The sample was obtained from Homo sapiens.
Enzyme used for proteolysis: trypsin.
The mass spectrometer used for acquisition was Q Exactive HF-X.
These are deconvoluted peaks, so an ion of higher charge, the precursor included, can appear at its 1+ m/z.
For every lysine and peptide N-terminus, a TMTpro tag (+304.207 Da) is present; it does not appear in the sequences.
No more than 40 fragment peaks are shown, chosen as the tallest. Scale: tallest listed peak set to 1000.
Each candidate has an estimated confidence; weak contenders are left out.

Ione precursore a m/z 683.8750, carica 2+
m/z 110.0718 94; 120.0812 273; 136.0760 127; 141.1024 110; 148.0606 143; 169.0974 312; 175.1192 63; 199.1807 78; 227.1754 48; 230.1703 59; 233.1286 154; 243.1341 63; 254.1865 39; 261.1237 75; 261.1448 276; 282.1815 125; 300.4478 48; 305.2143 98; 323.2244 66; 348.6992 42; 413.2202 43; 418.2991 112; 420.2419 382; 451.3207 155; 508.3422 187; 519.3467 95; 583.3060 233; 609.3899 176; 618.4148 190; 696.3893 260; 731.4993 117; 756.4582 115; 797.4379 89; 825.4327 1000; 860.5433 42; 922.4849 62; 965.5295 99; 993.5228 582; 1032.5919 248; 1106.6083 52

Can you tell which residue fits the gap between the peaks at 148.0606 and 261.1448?
The distance between the peaks is 113.0842, which fits the residue mass of leucine or isoleucine (L/I), 113.0841.

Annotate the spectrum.
148.0606 is y1, 261.1448 is y2, 420.2419 is b1, 583.3060 is b2, 696.3893 is b3, 825.4327 is b4, 922.4849 is b5, 993.5228 is b6, 1106.6083 is b7, 243.1341 is y2-H2O, 797.4379 is a4, 965.5295 is a6, 141.1024 is PA-CO internal, 169.0974 is PA internal, 199.1807 is IL-CO internal, 227.1754 is IL internal, 282.1815 is PAI internal, 136.0760 is immonium Y, 305.2143 is whole tag

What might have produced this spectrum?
{"N[Deamidated]YLEPAILE": "near certain"}

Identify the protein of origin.
Isoform 2 of Sarcoplasmic/endoplasmic reticulum calcium ATPase 2 (ATP2A2, P16615-2), residues 989 to 997.